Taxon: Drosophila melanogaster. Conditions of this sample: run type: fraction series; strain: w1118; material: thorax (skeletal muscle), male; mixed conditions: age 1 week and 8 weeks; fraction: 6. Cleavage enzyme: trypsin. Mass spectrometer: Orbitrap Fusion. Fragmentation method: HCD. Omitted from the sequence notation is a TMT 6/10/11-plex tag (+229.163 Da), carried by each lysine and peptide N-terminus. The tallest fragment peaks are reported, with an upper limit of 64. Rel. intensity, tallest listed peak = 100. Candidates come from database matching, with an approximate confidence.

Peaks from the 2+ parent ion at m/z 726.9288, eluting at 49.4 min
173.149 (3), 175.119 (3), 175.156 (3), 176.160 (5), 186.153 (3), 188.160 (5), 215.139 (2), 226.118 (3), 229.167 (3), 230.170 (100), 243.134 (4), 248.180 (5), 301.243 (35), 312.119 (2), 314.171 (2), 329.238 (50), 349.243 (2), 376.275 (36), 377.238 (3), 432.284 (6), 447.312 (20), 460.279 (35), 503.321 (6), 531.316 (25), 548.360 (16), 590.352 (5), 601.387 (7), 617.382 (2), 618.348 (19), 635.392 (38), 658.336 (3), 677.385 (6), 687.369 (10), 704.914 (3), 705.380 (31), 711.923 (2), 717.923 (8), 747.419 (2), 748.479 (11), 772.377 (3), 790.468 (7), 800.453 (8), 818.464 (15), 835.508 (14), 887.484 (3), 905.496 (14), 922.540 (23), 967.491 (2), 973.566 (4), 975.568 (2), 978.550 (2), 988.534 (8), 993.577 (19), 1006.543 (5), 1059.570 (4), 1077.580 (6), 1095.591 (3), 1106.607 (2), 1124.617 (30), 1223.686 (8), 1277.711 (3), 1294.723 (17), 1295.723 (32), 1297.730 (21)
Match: VMASSISTAK
How sure: 99%
Other candidates: none
Molecular formula: C57[13C]8H115N13[15N]2O19S | Share of listed intensity explained: 80% | Bond coverage: 9 of 9 | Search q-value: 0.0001 | Protein's organism: Drosophila melanogaster | Measured neutral mass: 1451.843 Da
Peak annotations: 230.170: intact tag, 329.238: b1, 635.392: y4, 376.275: y1, 460.279: b2, 301.243: a1, 705.380: b5, 1124.617: y9, 531.316: b3, 922.540: y7, 447.312: y2, 618.348: b4, 993.577: y8, 548.360: y3, 818.464: b6, 835.508: y6, 905.496: b7, 748.479: y5, 687.369: b5-H2O, 717.923: precursor-H2O(2+), 800.453: b6-H2O, 988.534: b8-H2O, 790.468: a6, 677.385: a5, 503.321: a3, 1077.580: b9, 432.284: a2, 1006.543: b8, 590.352: a4, 1059.570: b9-H2O, 887.484: b7-H2O, 978.550: a8, 1106.607: y9-H2O, 617.382: y4-H2O, 975.568: y8-H2O